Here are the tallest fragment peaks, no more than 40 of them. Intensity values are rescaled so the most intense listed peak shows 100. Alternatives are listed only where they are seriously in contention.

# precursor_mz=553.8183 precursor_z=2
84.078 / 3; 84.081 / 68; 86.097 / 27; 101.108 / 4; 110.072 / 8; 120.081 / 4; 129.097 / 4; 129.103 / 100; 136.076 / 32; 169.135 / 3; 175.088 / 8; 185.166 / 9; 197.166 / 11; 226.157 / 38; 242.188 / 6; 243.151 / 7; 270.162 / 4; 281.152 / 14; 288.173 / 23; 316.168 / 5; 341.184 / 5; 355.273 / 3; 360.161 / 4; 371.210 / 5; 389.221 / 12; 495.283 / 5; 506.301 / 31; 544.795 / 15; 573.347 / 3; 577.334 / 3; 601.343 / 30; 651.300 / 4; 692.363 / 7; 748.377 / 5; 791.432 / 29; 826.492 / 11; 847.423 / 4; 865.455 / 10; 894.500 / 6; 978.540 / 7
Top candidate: KILMDPKYV, probability 99%
Modifications: none | Molecular formula: C52H87N11O13S | Precursor mass error: +1.3 ppm | Explained intensity: 47% | Backbone bonds with an ion: 6 of 8 | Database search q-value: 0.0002 | Source protein: Msx2-interacting protein (SPEN, Q96T58) | Position in protein: 2536-2544 | Protein's organism: Homo sapiens | Neutral mass: 1105.622 Da
Assignments:
84.078 / 3 ?; 84.081 / 68 imm. K-NH3; 86.097 / 27 imm. L/I; 101.108 / 4 a1; 110.072 / 8 ?; 120.081 / 4 ?; 129.097 / 4 ?; 129.103 / 100 ?; 136.076 / 32 imm. Y; 169.135 / 3 ?; 175.088 / 8 ?; 185.166 / 9 ?; 197.166 / 11 ?; 226.157 / 38 ?; 242.188 / 6 b2; 243.151 / 7 ?; 270.162 / 4 ?; 281.152 / 14 y2; 288.173 / 23 ?; 316.168 / 5 ?; 341.184 / 5 b6-NH3 2+; 355.273 / 3 b3; 360.161 / 4 internal LMD; 371.210 / 5 ?; 389.221 / 12 internal PKY; 495.283 / 5 b8 2+; 506.301 / 31 y4; 544.795 / 15 ?; 573.347 / 3 a5; 577.334 / 3 ?; 601.343 / 30 b5; 651.300 / 4 ?; 692.363 / 7 ?; 748.377 / 5 ?; 791.432 / 29 ?; 826.492 / 11 b7; 847.423 / 4 ?; 865.455 / 10 y7; 894.500 / 6 ?; 978.540 / 7 y8

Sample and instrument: Source organism: Homo sapiens. The study characterises the HLA class I immunopeptidome of an Ewing sarcoma cell line expressing HLA-A*02:01 to find presented epitopes of the tumour-associated antigen LOXHD1. Cells were analysed before and after interferon gamma exposure, and the eluted peptides were fractionated into pools before LC-MS. Sample conditions: run type: fraction series; strain: SK-N-MC expressing HLA-A*02:01; material: cells; health: Ewing sarcoma; treatment: interferon gamma; dose: 100 IU/mL; time: 24 h; extract: HLA class I peptides (bb7.2 immunoprecipitation); fraction: 9. Take into account that no protease digestion was applied to these peptides. Spectra were recorded on Orbitrap Fusion using HCD fragmentation.